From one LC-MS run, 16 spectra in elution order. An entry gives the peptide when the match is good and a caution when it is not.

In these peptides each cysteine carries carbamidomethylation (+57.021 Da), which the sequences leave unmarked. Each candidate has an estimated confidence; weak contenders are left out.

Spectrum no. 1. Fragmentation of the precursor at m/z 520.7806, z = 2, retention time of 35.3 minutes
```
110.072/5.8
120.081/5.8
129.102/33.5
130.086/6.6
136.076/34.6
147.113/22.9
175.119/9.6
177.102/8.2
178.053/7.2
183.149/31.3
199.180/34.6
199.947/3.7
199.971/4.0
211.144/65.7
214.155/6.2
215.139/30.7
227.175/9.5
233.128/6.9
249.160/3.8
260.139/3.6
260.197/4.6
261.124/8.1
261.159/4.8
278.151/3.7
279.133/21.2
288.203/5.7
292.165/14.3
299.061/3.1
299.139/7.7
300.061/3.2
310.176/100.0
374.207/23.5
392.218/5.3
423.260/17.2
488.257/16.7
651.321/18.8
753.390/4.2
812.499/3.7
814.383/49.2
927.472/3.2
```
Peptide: LIYYANQR (prob. 99%)
PTMs: none | Calculated monoisotopic mass: 1039.5451 Da | Explained intensity: 27% | Protein: Alpha-mannosidase (GEV33_008853, A0A8J6L9T2) | Protein positions: 309-316 | Species: Tenebrio molitor | Precursor neutral mass: 1039.547 Da | Order not fixed by the main ion series: A5-Q7
Peaks accounted for: 136.076 [Imm-Y]; 175.119 [y1+]; 199.180 [a2+]; 227.175 [b2+]; 488.257 [y4+]; 651.321 [y5+]; 814.383 [y6+]; 927.472 [y7+]

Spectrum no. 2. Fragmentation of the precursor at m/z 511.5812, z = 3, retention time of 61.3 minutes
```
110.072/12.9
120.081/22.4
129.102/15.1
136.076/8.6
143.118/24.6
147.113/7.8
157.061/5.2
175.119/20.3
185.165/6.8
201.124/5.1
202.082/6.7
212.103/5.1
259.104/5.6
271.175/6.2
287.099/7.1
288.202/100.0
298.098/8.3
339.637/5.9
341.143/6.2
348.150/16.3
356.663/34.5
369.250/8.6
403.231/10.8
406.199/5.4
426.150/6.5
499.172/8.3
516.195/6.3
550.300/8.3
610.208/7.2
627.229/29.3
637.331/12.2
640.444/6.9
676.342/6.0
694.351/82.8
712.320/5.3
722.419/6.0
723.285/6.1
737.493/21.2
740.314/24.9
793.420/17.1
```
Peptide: SNCHQLVGSFDIR (prob. 99%)
PTMs: only the fixed ones | Calculated monoisotopic mass: 1531.7202 Da | Explained intensity: 65% | Protein: Apolipophorin (GEV33_014302, A0A8J6LD42) | Protein positions: 1646-1658 | Species: Tenebrio molitor | Precursor neutral mass: 1531.722 Da | Order not fixed by the main ion series: S1-N2, C3-H4
Peaks accounted for: 110.072 [Imm-H]; 120.081 [Imm-F]; 175.119 [y1+]; 202.082 [b2+]; 271.175 [y2-NH3+]; 288.202 [y2+]; 298.098 [CH internal]; 403.231 [y3+]; 499.172 [b4+]; 550.300 [y4+]; 610.208 [b5-NH3+]; 627.229 [b5+]; 637.331 [y5+]; 676.342 [y6-H2O+]; 694.351 [y6+]; 712.320 [a6+]; 723.285 [b6-NH3+]; 740.314 [b6+]; 793.420 [y7+]

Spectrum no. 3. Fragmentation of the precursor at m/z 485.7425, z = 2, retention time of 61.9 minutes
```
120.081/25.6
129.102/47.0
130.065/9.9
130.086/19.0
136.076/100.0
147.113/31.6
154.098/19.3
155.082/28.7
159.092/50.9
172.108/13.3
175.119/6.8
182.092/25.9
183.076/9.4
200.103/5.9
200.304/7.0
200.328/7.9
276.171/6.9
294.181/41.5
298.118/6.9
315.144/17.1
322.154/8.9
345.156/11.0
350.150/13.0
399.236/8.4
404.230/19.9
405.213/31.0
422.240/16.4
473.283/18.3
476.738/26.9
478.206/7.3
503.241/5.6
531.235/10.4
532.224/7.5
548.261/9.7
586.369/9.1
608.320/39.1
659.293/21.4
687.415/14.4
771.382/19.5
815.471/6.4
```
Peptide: QAYWQFK (prob. 99%)
PTMs: none | Calculated monoisotopic mass: 969.4709 Da | Explained intensity: 80% | Precursor neutral mass: 969.470 Da | Order not fixed by the main ion series: Q1-A2
Peaks accounted for: 120.081 [Imm-F]; 129.102 [y1-H2O+]; 130.086 [y1-NH3+]; 136.076 [Imm-Y]; 147.113 [y1+]; 159.092 [Imm-W]; 172.108 [a2+]; 182.092 [b2-H2O+]; 183.076 [b2-NH3+]; 200.103 [b2+]; 276.171 [y2-H2O+]; 294.181 [y2+]; 315.144 [WQ internal]; 322.154 [YW-CO internal]; 345.156 [b3-H2O+]; 350.150 [YW internal]; 404.230 [y3-H2O+]; 405.213 [y3-NH3+]; 422.240 [y3+]; 476.738 [precursor-H2O++]; 478.206 [YWQ internal]; 531.235 [b4-H2O+]; 532.224 [b4-NH3+]; 608.320 [y4+]; 659.293 [b5-H2O+]; 771.382 [y5+]
Probably mixed in: GVQTIGQLR, charge 2, m/z 486.29; its peaks: 175.119 [y1+]; 473.283 [y4+]; 586.369 [y5+]; 687.415 [y6+]; 815.471 [y7+]

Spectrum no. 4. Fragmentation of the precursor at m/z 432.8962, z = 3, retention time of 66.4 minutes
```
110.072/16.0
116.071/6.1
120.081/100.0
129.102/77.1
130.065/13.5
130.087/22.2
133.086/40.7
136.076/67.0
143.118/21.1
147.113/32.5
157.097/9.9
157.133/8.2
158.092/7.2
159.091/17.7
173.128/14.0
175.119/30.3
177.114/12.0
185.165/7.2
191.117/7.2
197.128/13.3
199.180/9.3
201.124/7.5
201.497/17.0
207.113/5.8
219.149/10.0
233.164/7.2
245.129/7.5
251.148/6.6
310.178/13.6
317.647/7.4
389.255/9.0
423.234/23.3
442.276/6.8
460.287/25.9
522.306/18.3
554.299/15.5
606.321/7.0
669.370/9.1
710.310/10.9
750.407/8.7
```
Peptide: KSVWQNPFYK (prob. 90%)
PTMs: none | Calculated monoisotopic mass: 1295.6663 Da | Explained intensity: 47% | Protein: Hemocytin (GEV33_003675, A0A8J6HI03) | Protein positions: 2528-2537 | Species: Tenebrio molitor | Precursor neutral mass: 1295.667 Da | Order not fixed by the main ion series: K1-W4, Q5-N6, P7-F8
Peaks accounted for: 120.081 [Imm-F]; 129.102 [y1-H2O+]; 130.087 [y1-NH3+]; 136.076 [Imm-Y]; 147.113 [y1+]; 159.091 [Imm-W]; 251.148 [b4++]; 310.178 [y2+]; 554.299 [y4+]

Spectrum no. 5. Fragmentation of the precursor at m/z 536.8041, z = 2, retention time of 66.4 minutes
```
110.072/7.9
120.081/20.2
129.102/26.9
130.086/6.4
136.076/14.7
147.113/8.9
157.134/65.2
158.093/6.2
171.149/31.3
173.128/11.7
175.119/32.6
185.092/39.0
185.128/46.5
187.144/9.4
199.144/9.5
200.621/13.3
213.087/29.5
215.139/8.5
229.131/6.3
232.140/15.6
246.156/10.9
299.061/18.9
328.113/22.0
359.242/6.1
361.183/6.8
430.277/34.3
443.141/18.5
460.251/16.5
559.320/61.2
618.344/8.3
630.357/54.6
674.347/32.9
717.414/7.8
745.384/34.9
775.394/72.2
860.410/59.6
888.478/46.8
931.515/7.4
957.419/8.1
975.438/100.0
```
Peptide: AIITDVVEGR (prob. 99%)
PTMs: none | Calculated monoisotopic mass: 1071.5924 Da | Explained intensity: 39% | Protein: Sorbitol dehydrogenase (GEV33_008925, A0A8J6HGB5) | Protein positions: 500-509 | Species: Tenebrio molitor | Precursor neutral mass: 1071.594 Da | Order not fixed by the main ion series: A1-I2
Peaks accounted for: 157.134 [a2+]; 158.093 [y1-NH3+]; 175.119 [y1+]; 185.128 [b2+]; 232.140 [y2+]; 361.183 [y3+]; 460.251 [y4+]; 559.320 [y5+]; 674.347 [y6+]; 775.394 [y7+]; 888.478 [y8+]

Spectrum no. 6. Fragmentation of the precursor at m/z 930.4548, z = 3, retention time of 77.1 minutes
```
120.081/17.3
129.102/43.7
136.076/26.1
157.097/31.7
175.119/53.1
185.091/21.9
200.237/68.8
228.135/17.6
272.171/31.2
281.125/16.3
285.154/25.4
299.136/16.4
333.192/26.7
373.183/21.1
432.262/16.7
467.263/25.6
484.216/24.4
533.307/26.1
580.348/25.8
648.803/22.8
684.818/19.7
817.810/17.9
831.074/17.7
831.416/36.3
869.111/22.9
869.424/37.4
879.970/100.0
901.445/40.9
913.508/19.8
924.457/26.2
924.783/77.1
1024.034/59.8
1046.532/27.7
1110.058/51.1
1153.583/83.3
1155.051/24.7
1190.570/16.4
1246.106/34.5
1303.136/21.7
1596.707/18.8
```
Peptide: SPNGQSGDCKPINQCRPLYSLLER (prob. 90%)
PTMs: only the fixed ones | Calculated monoisotopic mass: 2788.3385 Da | Explained intensity: 58% | Precursor neutral mass: 2788.343 Da | Order not fixed by the main ion series: G4-Q5, G7-D8, C9-K10, P11-E23
Peaks accounted for: 136.076 [Imm-Y]; 157.097 [a2+]; 175.119 [y1+]; 185.091 [b2+]; 228.135 [IN internal]; 281.125 [b3-H2O+]; 299.136 [b3+]; 484.216 [b5+]; 831.074 [y21+++]; 831.416 [y21+++ isotope]; 879.970 [y14++]; 901.445 [y23+++]; 924.457 [precursor-H2O+++]; 924.783 [precursor-NH3+++]; 1024.034 [y16++]; 1110.058 [y18++]; 1153.583 [y19++]; 1246.106 [y21++]; 1303.136 [y22++]

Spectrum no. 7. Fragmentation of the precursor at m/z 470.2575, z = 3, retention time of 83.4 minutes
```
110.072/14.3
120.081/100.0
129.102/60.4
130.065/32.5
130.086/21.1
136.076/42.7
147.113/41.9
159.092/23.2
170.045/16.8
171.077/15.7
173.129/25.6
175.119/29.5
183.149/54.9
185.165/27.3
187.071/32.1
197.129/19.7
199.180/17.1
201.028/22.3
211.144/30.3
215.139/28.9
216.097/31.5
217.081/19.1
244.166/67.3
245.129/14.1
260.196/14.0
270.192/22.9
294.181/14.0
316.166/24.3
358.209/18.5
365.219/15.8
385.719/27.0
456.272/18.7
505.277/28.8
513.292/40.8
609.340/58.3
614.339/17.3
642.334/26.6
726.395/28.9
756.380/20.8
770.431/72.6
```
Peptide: ELGEPIPTHLFR (prob. 60%); else other (prob. 40%)
Precursor neutral mass: 1407.751 Da
Peaks accounted for: 110.072 [Imm-H]; 120.081 [Imm-F]; 175.119 [y1+]; 215.139 [a2+]; 385.719 [y6++]; 770.431 [y6+]
Probably mixed in: RLWGENFFNPK, charge 3, m/z 469.91; its peaks: 147.113 [y1+]; 244.166 [y2+]; 270.192 [b2+]; 358.209 [y3+]; 456.272 [b3+]; 505.277 [y4+]; 513.292 [b4+]; 642.334 [b5+]; 756.380 [b6+]

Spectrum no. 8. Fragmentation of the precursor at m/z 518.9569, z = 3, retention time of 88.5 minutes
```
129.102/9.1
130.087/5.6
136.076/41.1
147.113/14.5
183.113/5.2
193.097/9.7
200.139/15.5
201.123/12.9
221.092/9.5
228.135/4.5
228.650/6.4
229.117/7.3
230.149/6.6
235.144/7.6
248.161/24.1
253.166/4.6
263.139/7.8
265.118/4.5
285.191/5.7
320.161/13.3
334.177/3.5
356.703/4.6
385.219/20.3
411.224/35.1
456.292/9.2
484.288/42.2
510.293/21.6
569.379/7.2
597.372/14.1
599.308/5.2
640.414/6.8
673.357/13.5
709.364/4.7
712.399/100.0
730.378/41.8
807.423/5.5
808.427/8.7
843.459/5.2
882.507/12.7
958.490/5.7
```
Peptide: IRDVIDLGYVYTK (prob. 99%)
PTMs: none | Calculated monoisotopic mass: 1553.8453 Da | Explained intensity: 88% | Precursor neutral mass: 1553.849 Da | Order not fixed by the main ion series: I1-D3
Peaks accounted for: 129.102 [y1-H2O+]; 130.087 [y1-NH3+]; 136.076 [Imm-Y]; 147.113 [y1+]; 193.097 [GY-CO internal]; 201.123 [ID-CO internal]; 221.092 [GY internal]; 229.117 [ID internal]; 230.149 [y2-H2O+]; 235.144 [YV-CO internal]; 248.161 [y2+]; 253.166 [b2-NH3+]; 263.139 [YV internal]; 265.118 [YT internal]; 320.161 [GYV internal]; 334.177 [LGY internal]; 356.703 [b6++]; 385.219 [b3+]; 411.224 [y3+]; 456.292 [a4+]; 484.288 [b4+]; 510.293 [y4+]; 569.379 [a5+]; 597.372 [b5+]; 673.357 [y5+]; 712.399 [b6+]; 730.378 [y6+]; 843.459 [y7+]; 882.507 [b8+]; 958.490 [y8+]

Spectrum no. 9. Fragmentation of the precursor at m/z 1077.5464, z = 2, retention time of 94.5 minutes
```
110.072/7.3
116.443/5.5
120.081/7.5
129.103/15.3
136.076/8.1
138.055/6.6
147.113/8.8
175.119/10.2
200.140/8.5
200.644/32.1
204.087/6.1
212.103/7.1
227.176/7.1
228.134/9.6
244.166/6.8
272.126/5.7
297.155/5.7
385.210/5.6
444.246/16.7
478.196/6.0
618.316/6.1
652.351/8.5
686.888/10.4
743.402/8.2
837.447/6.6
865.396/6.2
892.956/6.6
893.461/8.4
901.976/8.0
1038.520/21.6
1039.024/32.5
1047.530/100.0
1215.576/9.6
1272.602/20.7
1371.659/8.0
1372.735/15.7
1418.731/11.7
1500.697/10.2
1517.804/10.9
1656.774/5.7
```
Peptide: LLAEAGVEVGPEEDLSTPAEK (prob. 90%)
PTMs: none | Calculated monoisotopic mass: 2153.0740 Da | Explained intensity: 20% | Protein: Aspartate--tRNA ligase, cytoplasmic (GEV33_012849, A0A8J6HA15) | Protein positions: 747-767 | Species: Tenebrio molitor | Precursor neutral mass: 2153.078 Da | Order not fixed by the main ion series: A3-A5, G6-V7, P11-T17, P18-E20
Peaks accounted for: 129.103 [y1-H2O+]; 147.113 [y1+]; 227.176 [b2+]; 444.246 [y4+]; 1215.576 [y11+]; 1272.602 [y12+]; 1371.659 [y13+]; 1500.697 [y14+]; 1656.774 [y16+]

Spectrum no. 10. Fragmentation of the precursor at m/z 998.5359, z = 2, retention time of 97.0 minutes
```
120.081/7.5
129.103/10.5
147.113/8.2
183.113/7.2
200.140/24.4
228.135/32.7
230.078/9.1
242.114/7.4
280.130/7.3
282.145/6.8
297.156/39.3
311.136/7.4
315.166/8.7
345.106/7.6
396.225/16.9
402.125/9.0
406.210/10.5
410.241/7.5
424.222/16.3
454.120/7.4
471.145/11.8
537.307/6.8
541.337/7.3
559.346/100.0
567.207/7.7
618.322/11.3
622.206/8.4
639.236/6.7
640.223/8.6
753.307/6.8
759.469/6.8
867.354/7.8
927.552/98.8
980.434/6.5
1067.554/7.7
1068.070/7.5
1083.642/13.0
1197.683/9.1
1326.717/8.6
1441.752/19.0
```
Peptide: LSGPSIDENGVPASIPTTIK (prob. 90%)
PTMs: none | Calculated monoisotopic mass: 1995.0524 Da | Explained intensity: 52% | Protein: Calponin-homology (CH) domain-containing protein (GEV33_006062, A0A8J6HDC3) | Protein positions: 1442-1461 | Species: Tenebrio molitor | Precursor neutral mass: 1995.057 Da | Order not fixed by the main ion series: L1-I6, G10-V11, P12-A13, S14-I15, P16-I19
Peaks accounted for: 129.103 [y1-H2O+]; 147.113 [y1+]; 183.113 [b2-H2O+]; 242.114 [SGP internal]; 424.222 [b5-H2O+]; 537.307 [b6-H2O+]; 541.337 [y5-H2O+]; 559.346 [y5+]; 759.469 [y7+]; 927.552 [y9+]; 1083.642 [y11+]; 1197.683 [y12+]; 1326.717 [y13+]; 1441.752 [y14+]

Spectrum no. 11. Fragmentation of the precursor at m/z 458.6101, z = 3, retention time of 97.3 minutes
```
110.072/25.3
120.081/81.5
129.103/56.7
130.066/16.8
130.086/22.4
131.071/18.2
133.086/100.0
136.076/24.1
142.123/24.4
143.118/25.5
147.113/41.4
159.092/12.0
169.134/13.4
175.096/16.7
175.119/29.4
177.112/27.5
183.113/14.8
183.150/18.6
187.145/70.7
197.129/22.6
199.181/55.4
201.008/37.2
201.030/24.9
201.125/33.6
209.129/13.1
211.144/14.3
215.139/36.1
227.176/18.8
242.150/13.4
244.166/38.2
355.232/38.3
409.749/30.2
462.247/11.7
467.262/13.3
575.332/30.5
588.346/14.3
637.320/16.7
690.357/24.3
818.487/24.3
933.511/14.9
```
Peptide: LTLIDPNHLLPK (prob. 90%)
PTMs: none | Calculated monoisotopic mass: 1372.8078 Da | Explained intensity: 38% | Protein: 5'-nucleotidase domain-containing protein 1 (GEV33_004310, A0A8J6LEK3) | Protein positions: 996-1007 | Species: Tenebrio molitor | Precursor neutral mass: 1372.808 Da | Order not fixed by the main ion series: L1-T2, P6-L10
Peaks accounted for: 110.072 [Imm-H]; 129.103 [y1-H2O+]; 130.086 [y1-NH3+]; 147.113 [y1+]; 187.145 [a2+]; 197.129 [b2-H2O+]; 215.139 [b2+]; 244.166 [y2+]; 409.749 [y7++]; 462.247 [PNHL internal]; 467.262 [y8++]; 575.332 [PNHLL internal]; 818.487 [y7+]; 933.511 [y8+]

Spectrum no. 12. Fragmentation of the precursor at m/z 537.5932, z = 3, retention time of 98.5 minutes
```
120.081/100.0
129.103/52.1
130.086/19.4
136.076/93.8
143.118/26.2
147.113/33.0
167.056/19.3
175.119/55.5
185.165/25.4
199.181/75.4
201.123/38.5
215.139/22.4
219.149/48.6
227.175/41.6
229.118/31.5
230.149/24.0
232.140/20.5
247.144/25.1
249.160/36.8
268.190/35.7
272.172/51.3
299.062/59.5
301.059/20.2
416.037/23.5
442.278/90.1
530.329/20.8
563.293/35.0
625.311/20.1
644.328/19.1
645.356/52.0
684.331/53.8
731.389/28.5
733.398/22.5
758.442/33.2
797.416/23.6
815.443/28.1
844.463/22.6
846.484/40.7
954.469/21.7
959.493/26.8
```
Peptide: VFFDMTADNQPLGR (prob. 90%)
PTMs: none | Calculated monoisotopic mass: 1609.7559 Da | Explained intensity: 24% | Protein: peptidylprolyl isomerase (GEV33_011488, A0A8J6HAP7) | Protein positions: 6-19 | Species: Tenebrio molitor | Precursor neutral mass: 1609.758 Da | Order not fixed by the main ion series: V1-F2, F3-Q10, P11-L12
Peaks accounted for: 120.081 [Imm-F]; 175.119 [y1+]; 219.149 [a2+]; 232.140 [y2+]; 247.144 [b2+]; 442.278 [y4+]; 954.469 [y9-NH3+]

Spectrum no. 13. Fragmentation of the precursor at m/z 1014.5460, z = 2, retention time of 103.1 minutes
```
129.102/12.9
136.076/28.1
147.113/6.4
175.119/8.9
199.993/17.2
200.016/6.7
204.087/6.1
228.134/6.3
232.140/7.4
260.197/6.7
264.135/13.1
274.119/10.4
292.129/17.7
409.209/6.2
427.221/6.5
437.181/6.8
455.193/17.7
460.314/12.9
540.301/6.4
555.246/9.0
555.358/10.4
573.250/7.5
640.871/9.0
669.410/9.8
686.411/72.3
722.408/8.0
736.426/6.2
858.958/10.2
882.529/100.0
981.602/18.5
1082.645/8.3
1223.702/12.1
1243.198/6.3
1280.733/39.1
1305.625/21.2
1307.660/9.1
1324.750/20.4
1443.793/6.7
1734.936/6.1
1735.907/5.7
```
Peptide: LDSSSTLTNQVPVPESILK (prob. 90%)
PTMs: none | Calculated monoisotopic mass: 2027.0787 Da | Explained intensity: 48% | Protein: Uncharacterized protein (GEV33_007466, A0A8J6HIM1) | Protein positions: 28-46 | Species: Tenebrio molitor | Precursor neutral mass: 2027.077 Da | Order not fixed by the main ion series: L1-L7, N9-Q10, P12-V13, P14-E15, S16-I17
Peaks accounted for: 129.102 [y1-H2O+]; 147.113 [y1+]; 228.134 [QV internal]; 260.197 [y2+]; 427.221 [PESI internal]; 460.314 [y4+]; 540.301 [PESIL internal]; 573.250 [b6-H2O+]; 686.411 [y6+]; 882.529 [y8+]; 981.602 [y9+]; 1223.702 [y11+]; 1324.750 [y12+]

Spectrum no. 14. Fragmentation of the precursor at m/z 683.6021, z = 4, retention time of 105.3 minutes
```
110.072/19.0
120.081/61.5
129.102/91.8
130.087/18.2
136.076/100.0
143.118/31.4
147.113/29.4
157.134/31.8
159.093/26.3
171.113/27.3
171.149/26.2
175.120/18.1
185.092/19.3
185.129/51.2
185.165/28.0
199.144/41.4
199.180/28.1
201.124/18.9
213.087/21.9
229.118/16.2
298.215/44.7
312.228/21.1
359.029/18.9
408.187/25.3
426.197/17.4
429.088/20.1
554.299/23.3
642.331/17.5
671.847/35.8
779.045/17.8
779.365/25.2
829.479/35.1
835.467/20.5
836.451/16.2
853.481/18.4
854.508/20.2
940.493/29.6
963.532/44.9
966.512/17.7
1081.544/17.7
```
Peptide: LAIVPDSDSYYMWVKPSPKPYFK (prob. 90%)
PTMs: none | Calculated monoisotopic mass: 2730.3767 Da | Explained intensity: 45% | Protein: Scavenger receptor class B member 1 (GEV33_013667, A0A8J6H772) | Protein positions: 93-115 | Species: Tenebrio molitor | Precursor neutral mass: 2730.379 Da | Order not fixed by the main ion series: L1-A2, P5-K15, P16-K19, P20-F22
Peaks accounted for: 120.081 [Imm-F]; 129.102 [y1-H2O+]; 130.087 [y1-NH3+]; 136.076 [Imm-Y]; 147.113 [y1+]; 157.134 [a2+]; 159.093 [Imm-W]; 185.129 [b2+]; 298.215 [b3+]; 554.299 [y4+]; 779.045 [y19+++]; 963.532 [y8+]

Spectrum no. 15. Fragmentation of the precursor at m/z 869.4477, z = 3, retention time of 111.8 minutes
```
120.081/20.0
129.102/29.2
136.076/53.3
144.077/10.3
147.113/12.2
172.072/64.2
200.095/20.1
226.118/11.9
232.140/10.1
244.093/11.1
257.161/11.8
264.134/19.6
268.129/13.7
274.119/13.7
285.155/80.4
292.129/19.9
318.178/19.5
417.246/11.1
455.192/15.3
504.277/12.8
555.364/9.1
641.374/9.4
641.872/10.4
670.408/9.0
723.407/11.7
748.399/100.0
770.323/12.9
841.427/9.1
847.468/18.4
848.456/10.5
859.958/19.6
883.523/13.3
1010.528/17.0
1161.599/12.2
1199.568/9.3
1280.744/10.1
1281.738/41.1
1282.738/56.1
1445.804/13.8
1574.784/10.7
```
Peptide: NGILDQATIHEQYLYVPFSVGNK (prob. 90%)
PTMs: none | Calculated monoisotopic mass: 2605.3177 Da | Explained intensity: 62% | Protein: Apolipophorin (GEV33_014302, A0A8J6LD42) | Protein positions: 225-247 | Species: Tenebrio molitor | Precursor neutral mass: 2605.321 Da | Order not fixed by the main ion series: N1-G2, L4-L14, P17-F18, G21-N22
Peaks accounted for: 120.081 [Imm-F]; 129.102 [y1-H2O+]; 136.076 [Imm-Y]; 144.077 [a2+]; 147.113 [y1+]; 172.072 [b2+]; 244.093 [DQ internal]; 257.161 [a3+]; 264.134 [QY-CO internal]; 268.129 [b3-NH3+]; 285.155 [b3+]; 292.129 [QY internal]; 318.178 [y3+]; 417.246 [y4+]; 504.277 [y5+]; 748.399 [y7+]; 847.468 [y8+]; 1010.528 [y9+]; 1161.599 [y20++]

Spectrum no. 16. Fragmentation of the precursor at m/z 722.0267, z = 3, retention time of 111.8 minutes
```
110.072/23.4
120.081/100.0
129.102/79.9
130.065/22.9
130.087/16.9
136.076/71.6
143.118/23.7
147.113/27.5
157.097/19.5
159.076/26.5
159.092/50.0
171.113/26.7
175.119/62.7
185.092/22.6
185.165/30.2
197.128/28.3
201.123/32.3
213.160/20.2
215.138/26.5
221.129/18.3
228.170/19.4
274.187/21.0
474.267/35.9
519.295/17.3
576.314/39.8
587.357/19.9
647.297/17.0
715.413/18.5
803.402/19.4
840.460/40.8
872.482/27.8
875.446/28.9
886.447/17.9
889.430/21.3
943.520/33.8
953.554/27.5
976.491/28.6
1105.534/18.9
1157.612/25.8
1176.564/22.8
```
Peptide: FTSDPVIEVAETCQLALDR (prob. 99%)
PTMs: only the fixed ones | Calculated monoisotopic mass: 2163.0518 Da | Explained intensity: 32% | Protein: Deoxyhypusine hydroxylase (GEV33_013791, A0A8J6H7X1) | Protein positions: 112-130 | Species: Tenebrio molitor | Precursor neutral mass: 2163.058 Da | Order not fixed by the main ion series: F1-V6, I7-E8, A16-D18
Peaks accounted for: 120.081 [Imm-F]; 175.119 [y1+]; 221.129 [a2+]; 474.267 [y4+]; 587.357 [y5+]; 647.297 [b6+]; 715.413 [y6+]; 875.446 [y7+]; 889.430 [b8+]; 976.491 [y8+]; 1105.534 [y9+]; 1176.564 [y10+]

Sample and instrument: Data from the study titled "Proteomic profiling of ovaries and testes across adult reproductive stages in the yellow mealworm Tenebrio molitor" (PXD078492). Sample source (organism): Tenebrio molitor. The study profiles the proteomes of adult yellow mealworm gonads to follow reproductive ageing. Ovaries and testes were taken from one eclosion cohort at 1, 20 and 50 days after eclosion: newly emerged adults, peak oviposition and post-peak. The sample: material: ovary; time: 1 days post-eclosion. Proteins were cut into peptides with trypsin. Tandem mass spectra were obtained on Q Exactive HF by means of HCD fragmentation.